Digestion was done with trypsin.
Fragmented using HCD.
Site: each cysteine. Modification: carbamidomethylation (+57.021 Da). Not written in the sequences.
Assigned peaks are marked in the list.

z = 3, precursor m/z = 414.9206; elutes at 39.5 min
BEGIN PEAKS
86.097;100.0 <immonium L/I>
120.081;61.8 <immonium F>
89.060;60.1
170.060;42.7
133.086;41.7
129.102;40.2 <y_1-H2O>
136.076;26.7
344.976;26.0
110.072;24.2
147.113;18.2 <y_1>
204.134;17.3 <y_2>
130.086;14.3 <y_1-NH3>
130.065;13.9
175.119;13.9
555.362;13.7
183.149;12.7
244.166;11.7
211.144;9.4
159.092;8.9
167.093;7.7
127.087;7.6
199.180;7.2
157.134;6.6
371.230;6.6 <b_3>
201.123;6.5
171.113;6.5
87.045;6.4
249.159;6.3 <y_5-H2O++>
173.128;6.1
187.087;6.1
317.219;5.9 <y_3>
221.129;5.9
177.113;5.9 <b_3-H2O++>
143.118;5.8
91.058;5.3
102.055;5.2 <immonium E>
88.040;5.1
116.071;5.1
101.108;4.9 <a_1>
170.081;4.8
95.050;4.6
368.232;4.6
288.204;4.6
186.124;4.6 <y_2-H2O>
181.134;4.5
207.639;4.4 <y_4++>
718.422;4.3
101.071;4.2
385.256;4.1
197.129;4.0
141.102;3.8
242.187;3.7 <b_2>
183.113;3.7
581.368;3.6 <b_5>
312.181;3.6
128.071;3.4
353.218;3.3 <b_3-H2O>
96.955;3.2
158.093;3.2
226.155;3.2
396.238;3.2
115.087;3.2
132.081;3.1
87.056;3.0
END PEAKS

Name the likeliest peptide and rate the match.
KLEPLFTPLGK, firm, 99%

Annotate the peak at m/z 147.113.
Ion: y_1. m/z: 147.113. Corresponds to the last residue (K), charge 1+.